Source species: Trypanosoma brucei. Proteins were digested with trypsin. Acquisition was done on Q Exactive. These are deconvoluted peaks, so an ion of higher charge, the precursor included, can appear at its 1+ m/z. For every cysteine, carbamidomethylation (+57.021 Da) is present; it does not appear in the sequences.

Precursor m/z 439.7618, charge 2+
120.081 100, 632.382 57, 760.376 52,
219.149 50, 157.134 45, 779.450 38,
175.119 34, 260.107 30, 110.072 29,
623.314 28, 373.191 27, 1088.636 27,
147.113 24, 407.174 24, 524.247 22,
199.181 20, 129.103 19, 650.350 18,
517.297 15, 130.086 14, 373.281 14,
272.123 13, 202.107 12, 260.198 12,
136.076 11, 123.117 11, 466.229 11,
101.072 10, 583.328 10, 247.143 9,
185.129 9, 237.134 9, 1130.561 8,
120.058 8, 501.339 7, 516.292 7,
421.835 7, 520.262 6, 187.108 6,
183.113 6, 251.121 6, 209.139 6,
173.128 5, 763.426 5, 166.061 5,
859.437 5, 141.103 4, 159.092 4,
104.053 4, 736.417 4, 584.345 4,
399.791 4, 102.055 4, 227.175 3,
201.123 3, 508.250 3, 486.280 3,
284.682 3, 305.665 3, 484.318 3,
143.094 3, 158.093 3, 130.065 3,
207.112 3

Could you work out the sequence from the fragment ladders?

The precursor has m/z 439.7618 and charge 2+, which gives a neutral mass of 877.509 Da.

y series, read from the C-terminus, beginning at water plus a proton (19.018):
y1 147.113: +128.095 = K
y2 260.198: +113.085 = L/I
y3 373.281: +113.083 = L/I
y4 501.339: +128.058 = Q
y5 632.382: +131.043 = M
y6 779.450: +147.068 = F
Interval from the last y ion to the full peptide (MH+): 99.07 = V

VFMQLLK is the matched peptide, and its calculated mass is 877.510 Da. Telling L from I takes more than these masses.

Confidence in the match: 99%
Explained peaks:
- imm(F), 120.08
- y5, 632.38
- a2, 219.15
- y6, 779.45
- internal-MQL, 373.19
- y1, 147.11
- internal-FMQ, 407.17
- y1-H2O, 129.10
- y1-NH3, 130.09
- y3, 373.28
- y2, 260.20
- imm(Q), 101.07
- b2, 247.14
- y4, 501.34
- internal-FMQL, 520.26
- imm(M), 104.05
- y4-NH3, 484.32